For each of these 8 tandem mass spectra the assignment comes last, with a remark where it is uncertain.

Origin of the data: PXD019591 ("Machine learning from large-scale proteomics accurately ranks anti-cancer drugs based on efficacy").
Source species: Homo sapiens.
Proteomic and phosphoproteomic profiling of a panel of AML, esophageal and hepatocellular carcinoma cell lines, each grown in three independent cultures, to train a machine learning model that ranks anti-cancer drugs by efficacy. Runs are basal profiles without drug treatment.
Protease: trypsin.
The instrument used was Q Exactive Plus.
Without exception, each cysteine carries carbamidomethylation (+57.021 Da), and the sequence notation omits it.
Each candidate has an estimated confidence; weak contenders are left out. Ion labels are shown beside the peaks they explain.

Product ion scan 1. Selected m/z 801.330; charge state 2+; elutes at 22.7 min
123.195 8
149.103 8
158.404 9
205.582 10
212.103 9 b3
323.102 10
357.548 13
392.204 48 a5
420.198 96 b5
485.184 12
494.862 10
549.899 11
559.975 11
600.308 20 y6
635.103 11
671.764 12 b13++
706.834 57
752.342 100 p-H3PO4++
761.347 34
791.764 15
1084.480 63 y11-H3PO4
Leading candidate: PGGAHPGTCS(+79.97)PSRPGS 80% or PGGAHPGT(+79.97)CSPSRPGS 10%
The fragments leave the site open.

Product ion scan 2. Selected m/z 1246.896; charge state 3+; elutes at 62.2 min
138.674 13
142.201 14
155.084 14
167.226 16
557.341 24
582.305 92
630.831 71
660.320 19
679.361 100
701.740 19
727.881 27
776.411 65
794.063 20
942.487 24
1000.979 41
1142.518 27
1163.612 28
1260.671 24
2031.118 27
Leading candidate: no peptide assigned

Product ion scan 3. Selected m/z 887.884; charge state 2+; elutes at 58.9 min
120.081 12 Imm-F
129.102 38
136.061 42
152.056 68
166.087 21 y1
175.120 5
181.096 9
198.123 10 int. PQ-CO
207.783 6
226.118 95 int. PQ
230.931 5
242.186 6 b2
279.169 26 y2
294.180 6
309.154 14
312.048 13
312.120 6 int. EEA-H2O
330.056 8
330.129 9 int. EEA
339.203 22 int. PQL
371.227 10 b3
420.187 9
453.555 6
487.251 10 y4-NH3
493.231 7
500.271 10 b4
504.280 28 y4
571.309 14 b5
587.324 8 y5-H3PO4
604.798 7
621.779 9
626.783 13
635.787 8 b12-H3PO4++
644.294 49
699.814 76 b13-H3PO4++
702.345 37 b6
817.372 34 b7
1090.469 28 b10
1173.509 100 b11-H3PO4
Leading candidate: KIEEAMDGSET(+79.97)PQLF 98%

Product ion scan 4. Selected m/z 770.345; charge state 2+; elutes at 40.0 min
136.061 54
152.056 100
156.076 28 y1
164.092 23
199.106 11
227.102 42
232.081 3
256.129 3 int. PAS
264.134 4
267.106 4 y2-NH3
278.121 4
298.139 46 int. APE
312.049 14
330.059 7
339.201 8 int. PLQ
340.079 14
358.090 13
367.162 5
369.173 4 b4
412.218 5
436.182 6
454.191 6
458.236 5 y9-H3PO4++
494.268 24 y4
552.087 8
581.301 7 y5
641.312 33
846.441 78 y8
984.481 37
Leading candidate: AAPEASS(+79.97)PPASPLQH 85% or AAPEAS(+79.97)SPPASPLQH 5%
The fragments leave the site open.

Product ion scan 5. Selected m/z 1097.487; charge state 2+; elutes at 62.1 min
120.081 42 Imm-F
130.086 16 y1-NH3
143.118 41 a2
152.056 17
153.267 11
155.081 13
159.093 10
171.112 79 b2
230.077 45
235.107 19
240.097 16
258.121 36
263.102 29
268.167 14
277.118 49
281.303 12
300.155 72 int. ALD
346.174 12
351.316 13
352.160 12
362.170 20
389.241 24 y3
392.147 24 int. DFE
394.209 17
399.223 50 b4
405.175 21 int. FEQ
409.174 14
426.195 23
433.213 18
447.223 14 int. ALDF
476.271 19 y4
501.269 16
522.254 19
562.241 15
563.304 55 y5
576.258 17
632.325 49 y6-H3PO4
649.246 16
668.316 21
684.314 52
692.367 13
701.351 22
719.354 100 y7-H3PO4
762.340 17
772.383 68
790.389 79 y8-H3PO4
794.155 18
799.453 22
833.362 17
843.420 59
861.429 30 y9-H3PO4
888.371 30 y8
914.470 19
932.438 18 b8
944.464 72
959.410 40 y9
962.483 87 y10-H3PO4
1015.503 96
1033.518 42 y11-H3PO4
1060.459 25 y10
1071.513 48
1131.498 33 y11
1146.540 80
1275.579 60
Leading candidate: VALDFEQEMATAASS(+79.97)SSLEK 85% or VALDFEQEMATAASSS(+79.97)SLEK 10%
The fragments leave the site open.

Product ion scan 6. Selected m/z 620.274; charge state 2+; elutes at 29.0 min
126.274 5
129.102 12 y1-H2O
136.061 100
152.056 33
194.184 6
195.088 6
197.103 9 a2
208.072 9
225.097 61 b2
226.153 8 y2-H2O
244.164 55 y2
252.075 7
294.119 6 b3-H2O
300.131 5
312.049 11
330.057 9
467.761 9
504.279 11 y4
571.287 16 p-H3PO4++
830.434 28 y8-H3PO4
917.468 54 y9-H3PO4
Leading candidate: SHSGSIS(+79.97)PYPK 65% or SHSGS(+79.97)ISPYPK 15% or SHS(+79.97)GSISPYPK 10%
The fragments leave the site open.

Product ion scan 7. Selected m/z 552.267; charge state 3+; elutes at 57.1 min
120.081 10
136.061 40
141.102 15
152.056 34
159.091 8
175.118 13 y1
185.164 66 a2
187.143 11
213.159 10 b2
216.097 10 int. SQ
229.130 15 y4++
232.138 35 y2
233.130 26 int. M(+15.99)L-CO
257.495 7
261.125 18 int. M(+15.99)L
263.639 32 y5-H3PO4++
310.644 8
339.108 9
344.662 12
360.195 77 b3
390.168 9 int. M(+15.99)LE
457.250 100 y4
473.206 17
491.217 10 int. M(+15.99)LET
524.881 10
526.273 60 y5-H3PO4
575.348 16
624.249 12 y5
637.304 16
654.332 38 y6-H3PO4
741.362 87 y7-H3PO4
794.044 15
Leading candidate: LVM(+15.99)LETLSQS(+79.97)PQGR 99%

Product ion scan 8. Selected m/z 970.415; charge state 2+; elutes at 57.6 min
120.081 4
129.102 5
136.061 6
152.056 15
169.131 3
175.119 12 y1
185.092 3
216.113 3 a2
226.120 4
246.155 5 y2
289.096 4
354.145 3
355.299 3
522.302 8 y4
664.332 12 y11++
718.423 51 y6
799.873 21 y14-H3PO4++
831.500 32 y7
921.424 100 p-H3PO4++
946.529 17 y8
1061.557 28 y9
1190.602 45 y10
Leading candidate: GWDS(+79.97)SHEDDLPVYLAR 75% or GWDSS(+79.97)HEDDLPVYLAR 20%
The fragments leave the site open.